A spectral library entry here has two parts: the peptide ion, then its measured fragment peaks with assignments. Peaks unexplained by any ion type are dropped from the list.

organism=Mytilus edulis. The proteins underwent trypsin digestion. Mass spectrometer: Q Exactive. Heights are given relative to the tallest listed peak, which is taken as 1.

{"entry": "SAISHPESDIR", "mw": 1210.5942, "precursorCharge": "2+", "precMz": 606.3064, "mass": [84.045,86.097,88.039,102.055,110.071,131.081,175.119,201.123,225.098,288.202,429.158,468.254,470.727,496.248,716.355,853.407,924.409,940.446], "abundance": [0.21,0.50,0.07,0.07,0.49,0.07,0.41,0.08,0.07,1.00,0.08,0.14,0.08,0.13,0.87,0.14,0.12,0.26], "ann": ["E-H2O immonium","L/I immonium","D immonium","E immonium","H immonium","a2","y1","int. IS","int. SH","y2","int. PESD","a5","y8^2","b5","y6","y7","b9","y8"]}
Estimated confidence: confident, 99%

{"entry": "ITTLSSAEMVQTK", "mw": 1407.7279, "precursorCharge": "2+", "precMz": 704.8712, "mass": [129.102,130.086,147.112,187.143,197.128,215.138,248.160,298.175,358.208,359.191,376.219,475.287,606.329,735.370,806.404,893.436,980.471,1093.554,1194.598], "abundance": [0.36,0.21,0.27,0.76,0.66,0.46,0.20,0.72,0.22,0.24,0.29,0.30,0.25,0.43,0.28,0.46,1.00,0.24,0.33], "ann": ["y1-H2O","y1-NH3","y1","a2","b2-H2O","b2","y2","b3-H2O","y3-H2O","y3-NH3","y3","y4","y5","y6","y7","y8","y9","y10","y11"]}
Estimated confidence: confident, 99%